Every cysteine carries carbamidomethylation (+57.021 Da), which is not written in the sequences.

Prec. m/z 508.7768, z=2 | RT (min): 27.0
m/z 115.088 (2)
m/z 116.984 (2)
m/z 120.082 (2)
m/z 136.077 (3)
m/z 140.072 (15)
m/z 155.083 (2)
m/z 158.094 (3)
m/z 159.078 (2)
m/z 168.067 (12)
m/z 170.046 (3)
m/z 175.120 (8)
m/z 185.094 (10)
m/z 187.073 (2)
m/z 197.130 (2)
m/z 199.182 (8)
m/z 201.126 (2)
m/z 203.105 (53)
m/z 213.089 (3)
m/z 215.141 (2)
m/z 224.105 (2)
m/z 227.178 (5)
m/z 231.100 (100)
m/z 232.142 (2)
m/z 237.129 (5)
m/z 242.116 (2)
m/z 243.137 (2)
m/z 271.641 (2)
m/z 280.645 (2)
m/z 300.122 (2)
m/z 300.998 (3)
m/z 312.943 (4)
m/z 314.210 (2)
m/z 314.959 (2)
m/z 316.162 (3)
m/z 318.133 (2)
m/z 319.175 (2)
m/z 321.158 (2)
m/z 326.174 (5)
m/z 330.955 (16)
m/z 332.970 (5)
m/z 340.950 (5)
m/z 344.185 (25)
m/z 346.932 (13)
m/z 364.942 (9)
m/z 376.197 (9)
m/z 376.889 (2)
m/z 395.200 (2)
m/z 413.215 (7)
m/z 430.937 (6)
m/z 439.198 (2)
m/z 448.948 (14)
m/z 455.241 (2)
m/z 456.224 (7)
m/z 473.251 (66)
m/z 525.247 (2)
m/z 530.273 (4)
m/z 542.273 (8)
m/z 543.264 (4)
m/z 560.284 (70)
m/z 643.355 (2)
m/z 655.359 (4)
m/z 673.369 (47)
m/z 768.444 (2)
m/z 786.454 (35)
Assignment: TELLSPGSGR
Estimated confidence: high
Elemental formula: C42H73N13O16 | Monoisotopic mass: 1015.5298 Da | Error: +9.1 ppm | Share of listed intensity explained: 77% | Protein: Nectin-4 (NECTIN4, Q96NY8) | Residues: 458-467 | Taxon: Homo sapiens | Precursor neutral mass: 1015.539 Da
Assignments:
m/z 115.088 (2) ?
m/z 116.984 (2) ?
m/z 120.082 (2) ?
m/z 136.077 (3) ?
m/z 140.072 (15) ?
m/z 155.083 (2) internal-PG
m/z 158.094 (3) y1-NH3
m/z 159.078 (2) ?
m/z 168.067 (12) ?
m/z 170.046 (3) ?
m/z 175.120 (8) y1
m/z 185.094 (10) internal-SP
m/z 187.073 (2) ?
m/z 197.130 (2) ?
m/z 199.182 (8) internal-LL-CO
m/z 201.126 (2) internal-LS
m/z 203.105 (53) a2
m/z 213.089 (3) b2-H2O
m/z 215.141 (2) internal-EL-CO
m/z 224.105 (2) internal-SPG-H2O
m/z 227.178 (5) internal-LL
m/z 231.100 (100) b2
m/z 232.142 (2) y2
m/z 237.129 (5) y5++
m/z 242.116 (2) internal-SPG
m/z 243.137 (2) internal-EL
m/z 271.641 (2) y6-H2O++
m/z 280.645 (2) y6++
m/z 300.122 (2) ?
m/z 300.998 (3) ?
m/z 312.943 (4) ?
m/z 314.210 (2) internal-LLS
m/z 314.959 (2) ?
m/z 316.162 (3) ?
m/z 318.133 (2) ?
m/z 319.175 (2) y3
m/z 321.158 (2) ?
m/z 326.174 (5) b3-H2O
m/z 330.955 (16) ?
m/z 332.970 (5) ?
m/z 340.950 (5) ?
m/z 344.185 (25) b3
m/z 346.932 (13) ?
m/z 364.942 (9) ?
m/z 376.197 (9) y4
m/z 376.889 (2) ?
m/z 395.200 (2) ?
m/z 413.215 (7) ?
m/z 430.937 (6) ?
m/z 439.198 (2) ?
m/z 448.948 (14) ?
m/z 455.241 (2) y5-H2O
m/z 456.224 (7) y5-NH3
m/z 473.251 (66) y5
m/z 525.247 (2) ?
m/z 530.273 (4) ?
m/z 542.273 (8) y6-H2O
m/z 543.264 (4) ?
m/z 560.284 (70) y6
m/z 643.355 (2) ?
m/z 655.359 (4) y7-H2O
m/z 673.369 (47) y7
m/z 768.444 (2) y8-H2O
m/z 786.454 (35) y8

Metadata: Taxonomy: Homo sapiens. How were the ions fragmented? By HCD.